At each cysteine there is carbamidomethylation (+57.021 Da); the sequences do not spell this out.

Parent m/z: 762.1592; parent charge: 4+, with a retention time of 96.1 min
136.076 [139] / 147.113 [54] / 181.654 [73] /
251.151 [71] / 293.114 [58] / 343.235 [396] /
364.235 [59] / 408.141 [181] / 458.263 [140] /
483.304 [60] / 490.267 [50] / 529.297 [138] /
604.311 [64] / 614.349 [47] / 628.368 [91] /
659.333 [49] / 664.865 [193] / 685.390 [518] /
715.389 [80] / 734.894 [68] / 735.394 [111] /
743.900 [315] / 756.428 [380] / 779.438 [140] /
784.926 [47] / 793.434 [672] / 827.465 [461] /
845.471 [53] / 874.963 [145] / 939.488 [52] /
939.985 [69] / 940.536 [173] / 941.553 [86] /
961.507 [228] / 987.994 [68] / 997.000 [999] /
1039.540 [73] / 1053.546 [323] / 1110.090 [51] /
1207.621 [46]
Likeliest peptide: VRNLPAGHGLNAQTGVYEDLLAAGVADPVK (99%)
PTMs: none
Chemical formula: C134H217N39O42
Calculated mass: 3044.6043 Da
Mass error: +1.1 ppm
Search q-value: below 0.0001
From protein: Chaperonin GroEL 2 (groEL2, P9WPE7)
Organism: Mycobacterium tuberculosis
Annotation:
- b19(2+), 997.000
- b16(2+), 793.434
- y7, 685.390
- y9, 827.465
- y3, 343.235
- y8, 756.428
- b20(2+), 1053.546
- b15(2+), 743.900
- b13(2+), 664.865
- internal-YED, 408.141
- b17(2+), 874.963
- y4, 458.263
- immonium Y, 136.076
- y5, 529.297
- b15-18(2+)+i, 735.394
- y6, 628.368
- b14(2+), 715.389
- b18(2+)+i, 939.985
- b15-18(2+), 734.894
- b19-18(2+), 987.994
- b4, 483.304
- internal-YE, 293.114
- y1, 147.113
- b8, 845.471
- b18(2+), 939.488
- b21(2+), 1110.090
- b16-17(2+), 784.926

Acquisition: Sample origin: Mycobacterium tuberculosis H37Rv. The proteins were cleaved with trypsin. Acquired on Orbitrap Eclipse.